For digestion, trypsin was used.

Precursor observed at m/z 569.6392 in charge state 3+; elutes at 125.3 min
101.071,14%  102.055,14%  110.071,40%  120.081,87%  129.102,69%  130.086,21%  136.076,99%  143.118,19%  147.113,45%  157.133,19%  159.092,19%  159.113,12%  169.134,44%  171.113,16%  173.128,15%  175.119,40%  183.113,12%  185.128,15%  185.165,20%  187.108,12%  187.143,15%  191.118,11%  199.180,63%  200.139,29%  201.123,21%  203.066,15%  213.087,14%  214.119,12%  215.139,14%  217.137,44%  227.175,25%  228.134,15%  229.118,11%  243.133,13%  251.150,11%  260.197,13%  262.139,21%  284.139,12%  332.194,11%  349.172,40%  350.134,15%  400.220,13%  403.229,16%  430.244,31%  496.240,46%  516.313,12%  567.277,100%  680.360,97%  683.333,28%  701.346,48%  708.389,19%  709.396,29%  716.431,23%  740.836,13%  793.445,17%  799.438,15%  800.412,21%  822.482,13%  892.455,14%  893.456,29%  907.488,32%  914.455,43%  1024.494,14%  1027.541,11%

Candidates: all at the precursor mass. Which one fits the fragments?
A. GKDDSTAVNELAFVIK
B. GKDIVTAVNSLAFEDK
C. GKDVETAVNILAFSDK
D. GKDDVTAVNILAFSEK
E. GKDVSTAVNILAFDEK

GKDVETAVNILAFSDK, option C. The number of matched b and y ions is 2 for A, 2 for B, 14 for C, 1 for D and 2 for E.

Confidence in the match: near certain, 99%
Peak assignments: 102.055 -> imm(E), 120.081 -> imm(F), 129.102 -> y1-H2O, 130.086 -> y1-NH3, 147.113 -> y1, 262.139 -> y2, 284.139 -> y5^2, 332.194 -> internal LAF, 349.172 -> y3, 350.134 -> internal FSD, 400.220 -> b4, 496.240 -> y4, 567.277 -> y5, 680.360 -> y6, 683.333 -> b7-H2O, 701.346 -> b7, 793.445 -> y7, 800.412 -> b8, 907.488 -> y8, 914.455 -> b9, 1027.541 -> b10